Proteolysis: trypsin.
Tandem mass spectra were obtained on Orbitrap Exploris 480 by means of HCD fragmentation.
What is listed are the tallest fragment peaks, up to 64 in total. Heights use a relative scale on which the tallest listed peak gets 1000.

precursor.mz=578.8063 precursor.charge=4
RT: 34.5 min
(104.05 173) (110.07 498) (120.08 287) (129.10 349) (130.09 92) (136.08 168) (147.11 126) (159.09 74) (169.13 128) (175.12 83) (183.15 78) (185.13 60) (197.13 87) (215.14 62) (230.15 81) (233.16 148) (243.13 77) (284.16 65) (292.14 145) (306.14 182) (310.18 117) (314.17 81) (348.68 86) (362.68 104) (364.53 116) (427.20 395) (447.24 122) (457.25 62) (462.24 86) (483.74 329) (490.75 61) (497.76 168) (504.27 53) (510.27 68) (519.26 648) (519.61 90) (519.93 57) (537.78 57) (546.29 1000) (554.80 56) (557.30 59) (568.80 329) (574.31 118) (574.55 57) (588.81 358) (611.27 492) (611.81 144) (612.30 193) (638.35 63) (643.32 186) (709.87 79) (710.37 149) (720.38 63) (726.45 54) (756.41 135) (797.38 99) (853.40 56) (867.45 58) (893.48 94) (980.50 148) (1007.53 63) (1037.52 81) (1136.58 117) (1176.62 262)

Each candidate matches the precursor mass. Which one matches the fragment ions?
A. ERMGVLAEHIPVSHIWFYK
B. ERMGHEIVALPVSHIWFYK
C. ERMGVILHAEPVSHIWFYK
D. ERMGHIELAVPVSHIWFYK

D, which is ERMGHIELAVPVSHIWFYK.

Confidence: 0.99
Ion assignments:
  104.05 immonium M
  110.07 immonium H
  120.08 immonium F
  129.10 y(1)-H2O
  130.09 y(1)-NH3
  136.08 immonium Y
  147.11 y(1)
  159.09 immonium W
  169.13 internal-VP-CO
  185.13 internal-LA
  197.13 internal-VP
  215.14 internal-IE-CO
  243.13 internal-IE
  284.16 internal-PVS
  306.14 b(5)²⁺
  310.18 y(2)
  314.17 internal-ELA
  362.68 b(6)²⁺
  427.20 b(7)²⁺
  447.24 y(6)²⁺
  457.25 y(3)
  483.74 b(8)²⁺
  490.75 y(7)²⁺
  519.26 b(9)²⁺
  519.61 b(14)³⁺
  557.30 b(15)³⁺
  568.80 b(10)²⁺
  574.31 precursor-H2O⁴⁺
  574.55 precursor-NH3⁴⁺
  588.81 y(9)²⁺
  611.27 b(5)
  638.35 y(10)²⁺
  643.32 y(4)
  710.37 b(13)²⁺
  720.38 internal-PVSHIW
  756.41 y(5)
  853.40 b(7)
  980.50 y(7)
  1037.52 b(9)
  1136.58 b(10)
  1176.62 y(9)